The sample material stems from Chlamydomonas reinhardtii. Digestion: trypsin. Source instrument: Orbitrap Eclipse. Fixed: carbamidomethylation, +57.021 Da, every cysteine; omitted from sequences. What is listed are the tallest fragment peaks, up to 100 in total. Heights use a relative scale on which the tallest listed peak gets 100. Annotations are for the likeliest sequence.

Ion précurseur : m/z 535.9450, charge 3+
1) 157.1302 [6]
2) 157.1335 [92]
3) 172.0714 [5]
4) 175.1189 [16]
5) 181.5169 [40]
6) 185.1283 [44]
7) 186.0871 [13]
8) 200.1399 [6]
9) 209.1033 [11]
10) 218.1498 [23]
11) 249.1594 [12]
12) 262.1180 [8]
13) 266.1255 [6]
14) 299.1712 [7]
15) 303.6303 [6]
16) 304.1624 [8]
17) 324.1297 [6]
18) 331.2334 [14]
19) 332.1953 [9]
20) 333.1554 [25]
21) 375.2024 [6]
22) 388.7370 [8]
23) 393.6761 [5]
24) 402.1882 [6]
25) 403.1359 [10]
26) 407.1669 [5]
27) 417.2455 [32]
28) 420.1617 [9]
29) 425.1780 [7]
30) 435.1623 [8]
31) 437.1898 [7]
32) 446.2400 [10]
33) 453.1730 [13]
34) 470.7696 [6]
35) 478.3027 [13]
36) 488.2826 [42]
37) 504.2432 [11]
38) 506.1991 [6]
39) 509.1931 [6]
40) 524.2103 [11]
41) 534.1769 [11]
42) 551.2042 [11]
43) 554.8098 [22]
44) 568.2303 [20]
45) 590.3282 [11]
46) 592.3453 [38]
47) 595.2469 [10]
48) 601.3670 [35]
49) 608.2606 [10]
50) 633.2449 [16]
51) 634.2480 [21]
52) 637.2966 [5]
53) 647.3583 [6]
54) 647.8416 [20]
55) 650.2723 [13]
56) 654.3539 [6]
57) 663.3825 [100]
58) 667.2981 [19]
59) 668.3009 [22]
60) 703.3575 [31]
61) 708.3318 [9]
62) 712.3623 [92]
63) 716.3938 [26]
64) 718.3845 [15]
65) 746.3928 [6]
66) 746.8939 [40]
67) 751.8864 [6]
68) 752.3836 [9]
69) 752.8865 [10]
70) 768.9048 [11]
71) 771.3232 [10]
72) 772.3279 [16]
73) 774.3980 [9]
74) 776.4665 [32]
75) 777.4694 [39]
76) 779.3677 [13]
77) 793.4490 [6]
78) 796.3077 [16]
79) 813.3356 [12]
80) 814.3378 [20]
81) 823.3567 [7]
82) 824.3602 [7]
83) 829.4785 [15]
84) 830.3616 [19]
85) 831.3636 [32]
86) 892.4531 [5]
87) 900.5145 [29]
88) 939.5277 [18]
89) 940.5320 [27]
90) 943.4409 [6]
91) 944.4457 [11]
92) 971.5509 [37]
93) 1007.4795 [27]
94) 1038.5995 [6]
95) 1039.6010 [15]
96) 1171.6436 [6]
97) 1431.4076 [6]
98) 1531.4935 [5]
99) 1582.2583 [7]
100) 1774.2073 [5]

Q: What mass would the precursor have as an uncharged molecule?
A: Using (m/z − 1.00728) × 3, the mass is 1604.813 Da.

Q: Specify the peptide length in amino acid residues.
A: The peptide is 15 residues long.

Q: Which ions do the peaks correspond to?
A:
y2 +AK	218.15
y3 +L	331.23
y4 +F	478.30
y5 +N	592.35
y6 +A	663.38
y6++	332.20
y7 +L	776.47
y7++	388.74
y8 +Y	939.53
y9 +V	1038.60
y14++	746.39
b2 +NG	172.07
b5 +GAH	437.19
b6 +M	568.23
b7 +V	667.30
b8 +Y	830.36
b9 +L	943.44
y2-H2O	200.14
b5-NH3	420.16
b6-NH3	551.20
b7-NH3	650.27
b8-NH3	813.34
b8-NH3++	407.17
GGA internal	186.09
GAH internal	266.13
LAN internal	299.17
ANF internal	333.16
NFL internal	375.20
LANF internal	446.24

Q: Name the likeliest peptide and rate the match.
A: NGGAHMVYLANFLAK
Estimated probability: 0.99

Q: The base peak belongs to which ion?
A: The peak at m/z 663.3825 is assigned to y6, which represents the last 6 residues (ANFLAK), charge 1+.

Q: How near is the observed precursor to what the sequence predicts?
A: The theoretical value, m/z 535.9451, yields a relative error of -0.1 ppm.

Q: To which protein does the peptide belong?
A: glutathione transferase (CHLRE_17g742300v5, A0A2K3CRU8), residues 133 to 147.

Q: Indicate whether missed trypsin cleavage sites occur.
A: No missed cleavages.